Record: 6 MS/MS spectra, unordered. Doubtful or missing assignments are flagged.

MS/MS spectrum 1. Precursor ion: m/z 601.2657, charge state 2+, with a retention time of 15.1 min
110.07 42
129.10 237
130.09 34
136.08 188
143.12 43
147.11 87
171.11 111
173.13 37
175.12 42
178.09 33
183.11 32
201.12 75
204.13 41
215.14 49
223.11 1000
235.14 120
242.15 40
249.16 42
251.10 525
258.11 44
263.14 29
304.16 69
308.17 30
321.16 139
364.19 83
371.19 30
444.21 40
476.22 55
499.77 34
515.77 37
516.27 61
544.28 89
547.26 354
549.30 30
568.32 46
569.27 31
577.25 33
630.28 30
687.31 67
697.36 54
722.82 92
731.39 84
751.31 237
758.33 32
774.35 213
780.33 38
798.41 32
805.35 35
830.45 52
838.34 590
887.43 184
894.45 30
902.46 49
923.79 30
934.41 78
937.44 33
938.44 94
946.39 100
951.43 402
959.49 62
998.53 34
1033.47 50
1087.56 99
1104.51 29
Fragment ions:
- 129.10: y1-H2O
- 130.09: y1-NH3
- 136.08: immonium Y
- 147.11: y1
- 173.13: internal LS-CO
- 183.11: internal LS-H2O
- 201.12: internal LS
- 223.11: a2
- 251.10: b2
- 321.16: y2
- 364.19: b3
- 444.21: y8-CH4SO(2+)
- 476.22: y8(2+)
- 547.26: y4
- 687.31: y6-CH4SO
- 751.31: y6
- 774.35: y7-CH4SO
- 838.34: y7
- 887.43: y8-CH4SO
- 934.41: y8-NH3
- 951.43: y8
Proposed peptides: {"SYLSGM(ox)PEC(pam)K": "90%"}

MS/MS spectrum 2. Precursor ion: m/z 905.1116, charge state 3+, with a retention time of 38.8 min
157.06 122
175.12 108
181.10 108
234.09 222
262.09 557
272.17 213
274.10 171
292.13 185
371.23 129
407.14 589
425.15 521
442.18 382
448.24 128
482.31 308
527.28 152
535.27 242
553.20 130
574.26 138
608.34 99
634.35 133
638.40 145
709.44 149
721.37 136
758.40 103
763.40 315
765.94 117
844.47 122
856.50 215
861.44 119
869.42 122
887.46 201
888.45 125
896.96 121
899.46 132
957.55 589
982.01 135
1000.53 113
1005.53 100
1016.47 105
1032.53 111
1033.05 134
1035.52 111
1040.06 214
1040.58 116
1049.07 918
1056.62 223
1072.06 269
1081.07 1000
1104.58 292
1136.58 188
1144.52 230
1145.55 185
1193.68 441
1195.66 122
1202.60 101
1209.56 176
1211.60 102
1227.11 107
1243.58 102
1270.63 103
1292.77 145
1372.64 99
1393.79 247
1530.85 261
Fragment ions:
- 175.12: y1
- 234.09: a2
- 262.09: b2
- 292.13: internal YQ
- 407.14: b3-H2O
- 425.15: b3
- 482.31: y4
- 553.20: b4
- 638.40: y6
- 709.44: y7
- 765.94: y14(2+)
- 856.50: y8
- 957.55: y9
- 982.01: y18(2+)
- 1032.53: y19(2+)
- 1049.07: y20-CH4SO(2+)
- 1056.62: y10
- 1072.06: y20-H2O(2+)
- 1081.07: y20(2+)
- 1136.58: y21-NH3(2+)
- 1193.68: y11
- 1393.79: y13
- 1530.85: y14
Proposed peptides: {"C(pam)SYQPTM(ox)EGVHTVHVTFAGVPIPR": "75%", "another sequence or form": "25%"}

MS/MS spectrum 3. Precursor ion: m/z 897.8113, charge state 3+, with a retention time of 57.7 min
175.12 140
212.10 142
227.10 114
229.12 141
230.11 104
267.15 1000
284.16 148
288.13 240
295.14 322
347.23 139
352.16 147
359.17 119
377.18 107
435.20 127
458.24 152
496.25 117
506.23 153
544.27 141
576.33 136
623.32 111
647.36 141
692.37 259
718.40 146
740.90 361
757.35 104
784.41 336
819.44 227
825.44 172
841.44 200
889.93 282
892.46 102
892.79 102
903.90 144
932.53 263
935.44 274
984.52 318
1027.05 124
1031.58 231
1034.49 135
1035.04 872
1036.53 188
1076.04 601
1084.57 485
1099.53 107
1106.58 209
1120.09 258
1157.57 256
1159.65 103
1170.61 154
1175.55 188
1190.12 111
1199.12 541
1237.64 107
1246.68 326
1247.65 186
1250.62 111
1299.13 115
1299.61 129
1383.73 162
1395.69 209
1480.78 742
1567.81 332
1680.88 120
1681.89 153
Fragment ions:
- 212.10: internal TQ-H2O
- 230.11: internal TQ
- 267.15: a2
- 288.13: internal C(pam)L
- 295.14: b2
- 347.23: y3
- 352.16: b3
- 435.20: b4-H2O
- 506.23: b5-H2O
- 576.33: y5
- 623.32: b6
- 647.36: y6
- 692.37: y13(2+)
- 718.40: y7
- 740.90: y14(2+)
- 784.41: y15(2+)
- 819.44: y8
- 932.53: y9
- 984.52: y18(2+)
- 1031.58: y10
- 1035.04: y19(2+)
- 1084.57: y20(2+)
- 1120.09: y21(2+)
- 1159.65: y11
- 1170.61: y22(2+)
- 1190.12: y23-H2O(2+)
- 1199.12: y23(2+)
- 1246.68: y12
- 1383.73: y13
- 1480.78: y14
- 1567.81: y15
- 1680.88: y16
- 1681.89: y16 isotope
Proposed peptides: {"FFGTAVTC(pam)LLSPHSQVLTAATQSLK": "65%", "another sequence or form": "35%"}

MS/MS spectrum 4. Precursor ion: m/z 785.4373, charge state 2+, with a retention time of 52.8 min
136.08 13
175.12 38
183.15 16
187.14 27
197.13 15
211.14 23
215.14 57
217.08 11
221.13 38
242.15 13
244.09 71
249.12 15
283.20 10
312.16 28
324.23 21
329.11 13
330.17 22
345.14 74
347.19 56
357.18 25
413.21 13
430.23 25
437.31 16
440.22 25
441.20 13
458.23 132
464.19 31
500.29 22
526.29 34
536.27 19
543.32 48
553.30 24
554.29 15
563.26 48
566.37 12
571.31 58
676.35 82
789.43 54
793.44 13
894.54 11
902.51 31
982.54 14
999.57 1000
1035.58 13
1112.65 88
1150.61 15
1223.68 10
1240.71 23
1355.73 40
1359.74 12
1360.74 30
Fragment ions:
- 175.12: y1
- 183.15: internal LP-CO
- 187.14: a2
- 197.13: b2-H2O
- 211.14: internal LP
- 215.14: b2
- 217.08: internal TD
- 242.15: internal QL
- 244.09: internal DQ
- 312.16: b3-H2O
- 324.23: internal LPL
- 330.17: b3
- 345.14: internal TDQ
- 357.18: internal DQL
- 430.23: a4
- 437.31: internal LPLI
- 440.22: b4-H2O
- 441.20: b4-NH3
- 458.23: b4
- 464.19: y3
- 500.29: y8(2+)
- 543.32: a5
- 553.30: b5-H2O
- 563.26: y4
- 571.31: b5
- 676.35: y5
- 789.43: y6
- 894.54: b8
- 902.51: y7
- 982.54: y8-NH3
- 999.57: y8
- 1112.65: y9
- 1223.68: y10-NH3
- 1240.71: y10
- 1355.73: y11
Proposed peptides: {"LTDQLPLIIVC(pam)DR": "75%", "another sequence or form": "25%"}

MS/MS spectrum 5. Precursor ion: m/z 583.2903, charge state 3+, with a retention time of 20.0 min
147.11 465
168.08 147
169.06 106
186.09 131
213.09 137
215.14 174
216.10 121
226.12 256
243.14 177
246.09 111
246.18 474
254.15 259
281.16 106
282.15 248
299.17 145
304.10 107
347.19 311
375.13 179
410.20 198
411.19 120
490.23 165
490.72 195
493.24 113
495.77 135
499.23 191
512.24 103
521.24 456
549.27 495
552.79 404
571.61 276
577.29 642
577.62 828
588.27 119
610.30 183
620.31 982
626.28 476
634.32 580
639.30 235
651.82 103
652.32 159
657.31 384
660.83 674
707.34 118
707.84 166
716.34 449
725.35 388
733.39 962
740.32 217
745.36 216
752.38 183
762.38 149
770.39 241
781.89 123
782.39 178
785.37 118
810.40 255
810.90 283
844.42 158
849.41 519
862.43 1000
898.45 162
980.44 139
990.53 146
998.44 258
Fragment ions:
- 147.11: y1
- 168.08: b2-H2O
- 169.06: b2-NH3
- 186.09: b2
- 215.14: internal LE-CO
- 243.14: internal LE
- 246.09: internal AC(pam)
- 246.18: y2
- 281.16: b3-H2O
- 282.15: b3-NH3
- 299.17: b3
- 304.10: internal C(pam)E
- 375.13: internal AC(pam)E
- 410.20: b4-H2O
- 495.77: y8(2+)
- 499.23: b9-H2O(2+)
- 512.24: b5-NH3
- 549.27: y4
- 552.79: y9(2+)
- 577.29: precursor-H2O(3+)
- 577.62: precursor-H2O(3+) isotope
- 610.30: y10(2+)
- 620.31: y5
- 626.28: b6-H2O
- 651.82: y11-H2O(2+)
- 652.32: y11-H2O(2+) isotope
- 660.83: y11(2+)
- 716.34: y12-H2O(2+)
- 725.35: y12(2+)
- 733.39: y6
- 740.32: b7-H2O
- 781.89: y13(2+)
- 782.39: y13(2+) isotope
- 810.40: y14(2+)
- 810.90: y14(2+) isotope
- 844.42: y7-H2O
- 862.43: y7
- 990.53: y8
- 998.44: b9-NH3
Proposed peptides: {"QGLETDNKELAC(pam)EVK": "75%", "another sequence or form": "25%"}

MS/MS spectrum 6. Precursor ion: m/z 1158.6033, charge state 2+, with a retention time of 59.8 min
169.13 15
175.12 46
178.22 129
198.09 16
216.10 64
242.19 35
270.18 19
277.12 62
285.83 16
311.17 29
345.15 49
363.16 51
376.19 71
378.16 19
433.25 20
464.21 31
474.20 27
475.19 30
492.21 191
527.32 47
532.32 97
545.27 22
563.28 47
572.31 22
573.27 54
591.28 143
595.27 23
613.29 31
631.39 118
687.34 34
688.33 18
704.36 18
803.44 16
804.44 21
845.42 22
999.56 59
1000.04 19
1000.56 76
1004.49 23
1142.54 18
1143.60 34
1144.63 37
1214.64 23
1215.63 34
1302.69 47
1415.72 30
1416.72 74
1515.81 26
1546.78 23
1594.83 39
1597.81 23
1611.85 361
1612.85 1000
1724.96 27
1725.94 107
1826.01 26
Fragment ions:
- 175.12: y1
- 198.09: b2-H2O
- 216.10: b2
- 277.12: internal FE
- 311.17: internal PVN
- 345.15: b3-H2O
- 363.16: b3
- 376.19: internal FEV
- 378.16: internal TFE
- 474.20: b4-H2O
- 475.19: b4-NH3
- 492.21: b4
- 532.32: y4
- 563.28: a5
- 572.31: y11(2+)
- 573.27: b5-H2O
- 591.28: b5
- 631.39: y5
- 687.34: b6-NH3
- 704.36: b6
- 803.44: y7
- 804.44: y7 isotope
- 999.56: y9
- 1000.56: y9 isotope
- 1143.60: y11
- 1214.64: y12
- 1415.72: y14
- 1416.72: y14 isotope
- 1594.83: y16-NH3
- 1611.85: y16
- 1612.85: y16 isotope
Proposed peptides: {"NTFEVIPVNSAGSPVGDVPFIR at M+1": "65%", "NTFEVIPVN(deam)SAGSPVGDVPFIR": "25%", "another sequence or form": "10%"}
The extra dalton could be deamidation or an isotope peak.

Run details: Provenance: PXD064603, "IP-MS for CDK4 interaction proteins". Sample species: Homo sapiens. Proteins were digested with trypsin. Spectra were acquired by HCD fragmentation; the instrument was Orbitrap Fusion Lumos.